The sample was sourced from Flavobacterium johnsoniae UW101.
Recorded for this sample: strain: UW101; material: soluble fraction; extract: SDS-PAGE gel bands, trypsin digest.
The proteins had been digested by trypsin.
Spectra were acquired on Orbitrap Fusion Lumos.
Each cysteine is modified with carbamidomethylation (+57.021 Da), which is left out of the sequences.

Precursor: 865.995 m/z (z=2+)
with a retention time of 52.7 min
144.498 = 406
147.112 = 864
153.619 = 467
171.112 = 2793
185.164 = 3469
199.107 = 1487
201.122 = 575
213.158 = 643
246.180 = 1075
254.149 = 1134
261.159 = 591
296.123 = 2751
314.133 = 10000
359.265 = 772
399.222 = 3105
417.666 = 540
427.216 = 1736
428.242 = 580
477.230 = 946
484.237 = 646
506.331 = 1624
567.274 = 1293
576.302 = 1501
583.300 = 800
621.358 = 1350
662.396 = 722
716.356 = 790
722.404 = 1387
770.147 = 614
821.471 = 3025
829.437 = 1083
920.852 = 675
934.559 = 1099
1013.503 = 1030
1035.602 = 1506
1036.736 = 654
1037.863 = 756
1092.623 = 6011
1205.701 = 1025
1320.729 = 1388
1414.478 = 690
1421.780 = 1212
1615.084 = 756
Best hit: LVPTDIGTIVTDFLVK
Match confidence: 99%
Modifications: none | Theoretical neutral mass: 1729.9866 Da | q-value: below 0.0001 | Organism: Flavobacterium johnsoniae | Neutral mass: 1729.975 Da
Interpreted peaks: 147.112 -> y1, 246.180 -> y2, 359.265 -> y3, 506.331 -> y4, 621.358 -> y5, 722.404 -> y6, 821.471 -> y7, 934.559 -> y8, 1035.602 -> y9, 1092.623 -> y10, 1205.701 -> y11, 1320.729 -> y12, 1421.780 -> y13, 213.158 -> b2, 185.164 -> a2, 171.112 -> int IG, 199.107 -> int PT, 201.122 -> int VT, 261.159 -> int FL, 296.123 -> int PTD-H2O, 314.133 -> int PTD, 427.216 -> int PTDI, 477.230 -> int TDFL, 484.237 -> int PTDIG